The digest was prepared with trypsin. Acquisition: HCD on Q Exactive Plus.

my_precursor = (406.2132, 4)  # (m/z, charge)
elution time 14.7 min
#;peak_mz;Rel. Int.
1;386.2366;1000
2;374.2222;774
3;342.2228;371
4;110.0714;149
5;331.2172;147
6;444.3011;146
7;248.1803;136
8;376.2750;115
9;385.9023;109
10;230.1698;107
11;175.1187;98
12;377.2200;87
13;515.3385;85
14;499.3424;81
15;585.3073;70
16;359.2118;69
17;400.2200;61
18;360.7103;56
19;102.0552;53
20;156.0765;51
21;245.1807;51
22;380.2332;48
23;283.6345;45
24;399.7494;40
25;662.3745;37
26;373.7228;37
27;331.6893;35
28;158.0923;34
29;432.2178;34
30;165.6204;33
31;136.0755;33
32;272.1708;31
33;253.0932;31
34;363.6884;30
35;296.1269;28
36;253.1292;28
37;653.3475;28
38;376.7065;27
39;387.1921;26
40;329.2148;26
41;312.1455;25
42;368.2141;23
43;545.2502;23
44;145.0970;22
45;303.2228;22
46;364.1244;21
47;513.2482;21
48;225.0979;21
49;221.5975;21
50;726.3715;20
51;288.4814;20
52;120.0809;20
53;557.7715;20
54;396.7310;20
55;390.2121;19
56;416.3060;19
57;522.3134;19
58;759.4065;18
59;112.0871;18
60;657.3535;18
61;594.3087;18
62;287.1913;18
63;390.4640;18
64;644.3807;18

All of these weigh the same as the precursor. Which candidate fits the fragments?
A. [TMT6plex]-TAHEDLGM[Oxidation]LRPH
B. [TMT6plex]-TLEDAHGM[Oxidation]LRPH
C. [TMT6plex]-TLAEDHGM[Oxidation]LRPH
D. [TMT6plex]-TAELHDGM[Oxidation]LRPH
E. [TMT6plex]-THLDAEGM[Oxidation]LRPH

Answer: C, [TMT6plex]-TLAEDHGM[Oxidation]LRPH. Matched b and y ions: 6 for A, 10 for B, 12 for C, 7 for D and 6 for E.

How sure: 0.99
Ion assignments: immonium E = 102.0552, immonium H = 110.0714, immonium R-NH3 = 112.0871, y1 = 156.0765, cleaved tag = 230.1698, y2 = 253.1292, y7^3+ = 288.4814, a1 = 303.2228, b1 = 331.2172, y6-CH4SO^2+ = 331.6893, y6^2+ = 363.6884, precursor-CH4SO^4+ = 390.2121, precursor-CH4SO^4+ M+1 = 390.4640, y7-CH4SO^2+ = 400.2200, a2 = 416.3060, y7^2+ = 432.2178, b2 = 444.3011, b3 = 515.3385, y4 = 522.3134, y9-H2O^2+ = 545.2502, b4 = 644.3807, y6-CH4SO = 662.3745, y6 = 726.3715, b5 = 759.4065